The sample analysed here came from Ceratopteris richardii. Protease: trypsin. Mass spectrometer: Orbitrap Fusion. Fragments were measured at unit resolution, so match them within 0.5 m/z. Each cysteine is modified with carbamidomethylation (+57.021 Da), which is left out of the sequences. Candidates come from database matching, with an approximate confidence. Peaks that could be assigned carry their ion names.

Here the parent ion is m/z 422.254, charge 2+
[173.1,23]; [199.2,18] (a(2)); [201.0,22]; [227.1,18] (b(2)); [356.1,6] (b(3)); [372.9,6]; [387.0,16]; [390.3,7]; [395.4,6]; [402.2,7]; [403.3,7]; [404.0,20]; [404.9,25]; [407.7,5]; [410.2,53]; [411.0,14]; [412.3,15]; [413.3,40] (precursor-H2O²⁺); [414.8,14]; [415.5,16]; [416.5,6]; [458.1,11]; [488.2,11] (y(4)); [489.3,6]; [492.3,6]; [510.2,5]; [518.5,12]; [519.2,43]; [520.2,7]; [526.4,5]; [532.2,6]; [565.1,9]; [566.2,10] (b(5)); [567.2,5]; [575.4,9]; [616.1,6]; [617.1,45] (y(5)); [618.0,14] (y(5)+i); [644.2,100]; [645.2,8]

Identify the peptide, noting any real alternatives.
LLEPLMK [85%]; alternatively none of these [15%]

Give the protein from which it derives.
Elongation factor G, chloroplastic (KP509_04G106300, A0A8T2UVZ8), residues 686 to 692.

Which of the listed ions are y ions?
y4 and y5.

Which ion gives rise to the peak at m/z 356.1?
The ion b(3) gives the peak at m/z 356.1; it corresponds to the first 3 residues (LLE), charge 1+.